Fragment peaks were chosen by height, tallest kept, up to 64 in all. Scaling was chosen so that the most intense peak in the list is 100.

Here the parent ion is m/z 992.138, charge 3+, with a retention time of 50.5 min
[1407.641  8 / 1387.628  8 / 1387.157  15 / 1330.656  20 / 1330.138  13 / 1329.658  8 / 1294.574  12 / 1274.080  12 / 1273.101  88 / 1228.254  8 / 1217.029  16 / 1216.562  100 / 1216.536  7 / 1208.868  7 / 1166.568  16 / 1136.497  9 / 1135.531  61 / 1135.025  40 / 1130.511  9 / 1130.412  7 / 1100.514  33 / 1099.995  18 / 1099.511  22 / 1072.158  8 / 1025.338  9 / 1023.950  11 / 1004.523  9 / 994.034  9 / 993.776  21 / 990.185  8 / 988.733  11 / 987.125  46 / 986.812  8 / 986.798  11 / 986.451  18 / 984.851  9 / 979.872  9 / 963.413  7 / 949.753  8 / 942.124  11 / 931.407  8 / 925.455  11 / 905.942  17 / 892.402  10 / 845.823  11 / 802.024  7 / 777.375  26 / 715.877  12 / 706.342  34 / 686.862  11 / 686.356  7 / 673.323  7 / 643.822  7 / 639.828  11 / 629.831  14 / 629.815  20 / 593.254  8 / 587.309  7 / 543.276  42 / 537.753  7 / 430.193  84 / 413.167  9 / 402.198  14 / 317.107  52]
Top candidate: NSDILYADSWMSYGIPKDEEEERVK
Chance of being right: 0.90
Calculated mass: 2973.3702 Da; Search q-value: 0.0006; Protein: Ornithine carbamoyltransferase (NEF87_004675, A0ABY6HXZ8); Organism: Candidatus Lokiarchaeum
Peak identities:
mz,ion
629.815,y10++
686.356,y11++ +I
1099.511,y18++
1135.025,y19++ +A
1216.562,y20++ +Y
1273.101,y21++ +L
1329.658,y22++ +I
1387.157,y23++ +D
317.107,b3+ +NSD
430.193,b4+ +I
543.276,b5+ +L
706.342,b6+ +Y
777.375,b7+ +A
892.402,b8+ +D
413.167,b4-NH3+
402.198,a4+
986.451,prec-NH3+++
686.862,y11++ isotope
1135.531,y19++ isotope

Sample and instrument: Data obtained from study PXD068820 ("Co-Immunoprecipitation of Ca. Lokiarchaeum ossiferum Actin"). The analysed material came from Candidatus Lokiarchaeum ossiferum. Conditions of this sample: material: formaldehyde-crosslinked cell lysate; treatment: IgG beads (control); extract: immunoprecipitation, on-bead digest. The proteins underwent trypsin digestion. Instrument of acquisition: timsTOF HT.